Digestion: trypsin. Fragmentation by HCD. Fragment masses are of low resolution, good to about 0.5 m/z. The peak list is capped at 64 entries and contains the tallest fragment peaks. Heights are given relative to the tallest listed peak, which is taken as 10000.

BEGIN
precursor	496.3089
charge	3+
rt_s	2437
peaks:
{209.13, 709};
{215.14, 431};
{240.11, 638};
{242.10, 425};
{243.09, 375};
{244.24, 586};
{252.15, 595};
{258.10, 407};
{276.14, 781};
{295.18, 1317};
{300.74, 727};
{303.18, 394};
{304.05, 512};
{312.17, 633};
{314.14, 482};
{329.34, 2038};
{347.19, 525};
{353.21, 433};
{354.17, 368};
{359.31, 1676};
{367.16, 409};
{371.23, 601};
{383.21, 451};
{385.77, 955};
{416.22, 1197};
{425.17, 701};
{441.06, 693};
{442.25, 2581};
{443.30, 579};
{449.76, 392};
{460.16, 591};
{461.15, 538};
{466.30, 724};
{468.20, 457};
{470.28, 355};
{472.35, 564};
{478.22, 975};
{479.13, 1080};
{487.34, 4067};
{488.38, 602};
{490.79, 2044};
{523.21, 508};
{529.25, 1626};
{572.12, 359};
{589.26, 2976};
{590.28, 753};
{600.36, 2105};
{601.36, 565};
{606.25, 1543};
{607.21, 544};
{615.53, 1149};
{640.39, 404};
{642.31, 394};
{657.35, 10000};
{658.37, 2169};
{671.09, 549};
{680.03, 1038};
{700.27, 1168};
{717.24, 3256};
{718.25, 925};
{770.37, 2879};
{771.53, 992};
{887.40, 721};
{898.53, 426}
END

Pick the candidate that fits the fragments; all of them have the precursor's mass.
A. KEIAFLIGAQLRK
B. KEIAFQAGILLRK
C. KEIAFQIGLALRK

The answer is C.

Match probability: 99%
Assignments: y(2) 303.18, y(3) 416.22, y(4) 487.34, y(5) 600.36, y(6) 657.35, y(6)^2 329.34, y(7) 770.37, y(7)^2 385.77, y(8) 898.53, y(8)^2 449.76, y(11)^2 615.53, y(12)^2 680.03, b(2) 258.10, b(3) 371.23, b(4) 442.25, b(5) 589.26, b(5)^2 295.18, b(6) 717.24, b(6)^2 359.31, b(8) 887.40, y(4)-NH3 470.28, b(2)-H2O 240.11, b(4)-NH3 425.17, b(6)-NH3 700.27, b(4) 13C 443.30, y(4) 13C 488.38, b(5) 13C 590.28, y(5) 13C 601.36, y(6) 13C 658.37, b(6) 13C 718.25, y(7) 13C 771.53